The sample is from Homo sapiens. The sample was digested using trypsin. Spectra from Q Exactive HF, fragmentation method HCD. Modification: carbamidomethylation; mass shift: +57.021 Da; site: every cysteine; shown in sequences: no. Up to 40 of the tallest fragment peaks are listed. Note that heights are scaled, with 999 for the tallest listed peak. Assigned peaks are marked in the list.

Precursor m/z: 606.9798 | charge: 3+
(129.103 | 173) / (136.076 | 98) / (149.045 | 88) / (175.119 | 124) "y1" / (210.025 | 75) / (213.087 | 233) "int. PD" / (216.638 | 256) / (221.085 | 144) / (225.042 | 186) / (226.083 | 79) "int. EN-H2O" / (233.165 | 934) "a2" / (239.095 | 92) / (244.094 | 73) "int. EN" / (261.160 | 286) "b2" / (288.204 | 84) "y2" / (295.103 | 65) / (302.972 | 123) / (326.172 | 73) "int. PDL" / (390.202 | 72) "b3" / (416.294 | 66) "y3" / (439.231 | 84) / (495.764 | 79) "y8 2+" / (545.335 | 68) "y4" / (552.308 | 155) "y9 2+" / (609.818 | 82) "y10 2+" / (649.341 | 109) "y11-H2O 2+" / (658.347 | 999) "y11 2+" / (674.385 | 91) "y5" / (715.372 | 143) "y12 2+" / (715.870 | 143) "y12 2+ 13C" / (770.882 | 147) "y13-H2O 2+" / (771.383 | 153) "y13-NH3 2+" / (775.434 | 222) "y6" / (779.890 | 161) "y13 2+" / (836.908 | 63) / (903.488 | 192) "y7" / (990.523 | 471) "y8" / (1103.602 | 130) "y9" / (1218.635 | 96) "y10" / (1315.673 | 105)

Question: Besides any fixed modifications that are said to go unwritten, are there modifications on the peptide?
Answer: None.

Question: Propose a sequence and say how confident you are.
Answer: FLENPDLSQTEEKLR
Posterior probability: 99%

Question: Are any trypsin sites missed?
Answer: The count is 1, after K13.

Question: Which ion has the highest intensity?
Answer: The ion at m/z 658.347 is y11 2+, corresponding to the last 11 residues (PDLSQTEEKLR), charge 2+.

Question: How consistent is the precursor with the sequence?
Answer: The computed m/z is 606.9793; the error is therefore +0.9 ppm.

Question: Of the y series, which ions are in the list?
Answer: y1, y2, y3, y4, y5, y6, y7, y8, y9, y10, y11, y12 and y13.